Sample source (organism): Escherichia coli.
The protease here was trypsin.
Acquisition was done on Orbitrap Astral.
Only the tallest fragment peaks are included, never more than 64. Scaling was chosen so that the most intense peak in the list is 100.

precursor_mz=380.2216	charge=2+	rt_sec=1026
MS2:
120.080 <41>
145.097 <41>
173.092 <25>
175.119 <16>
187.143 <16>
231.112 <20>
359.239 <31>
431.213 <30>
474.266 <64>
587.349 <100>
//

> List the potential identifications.
ATLDALR
Confidence: 0.99

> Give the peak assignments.
a2 145.097, b2 173.092, y1 175.119, y3 359.239, y4 474.266, y5 587.349

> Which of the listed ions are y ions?
y1, y3, y4 and y5.

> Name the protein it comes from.
Hydrogenase maturation factor HybG (hybG, P0AAM9), residues 67 to 73.